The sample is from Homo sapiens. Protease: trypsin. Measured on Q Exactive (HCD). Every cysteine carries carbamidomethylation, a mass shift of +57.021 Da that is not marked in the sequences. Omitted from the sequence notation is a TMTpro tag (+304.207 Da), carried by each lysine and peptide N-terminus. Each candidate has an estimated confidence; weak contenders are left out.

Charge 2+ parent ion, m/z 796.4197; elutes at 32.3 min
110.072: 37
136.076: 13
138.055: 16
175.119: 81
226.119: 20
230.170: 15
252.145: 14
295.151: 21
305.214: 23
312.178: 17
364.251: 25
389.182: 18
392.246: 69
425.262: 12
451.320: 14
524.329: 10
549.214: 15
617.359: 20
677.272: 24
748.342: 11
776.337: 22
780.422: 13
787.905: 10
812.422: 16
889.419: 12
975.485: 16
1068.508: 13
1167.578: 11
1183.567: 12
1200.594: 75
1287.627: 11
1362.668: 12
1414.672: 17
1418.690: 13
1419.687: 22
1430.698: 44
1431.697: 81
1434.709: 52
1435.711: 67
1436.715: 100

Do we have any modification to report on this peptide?
No modifications to list.

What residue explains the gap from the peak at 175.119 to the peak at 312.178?
Delta = 137.059; match: histidine (H) (residue mass 137.059).

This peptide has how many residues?
Number of residues: 10.

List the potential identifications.
SPQYCQVIHR (0.99)

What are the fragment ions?
110.072 H immonium, 136.076 Y immonium, 175.119 y1, 226.119 internal PQ, 295.151 y2-NH3, 305.214 intact tag, 312.178 y2, 364.251 a1, 389.182 internal PQY, 392.246 b1, 425.262 y3, 524.329 y4, 549.214 internal PQYC, 617.359 b3, 677.272 internal PQYCQ, 776.337 internal PQYCQV, 780.422 b4, 787.905 precursor-NH3++, 812.422 y6, 975.485 y7, 1068.508 b6, 1167.578 b7, 1183.567 y9-NH3, 1200.594 y9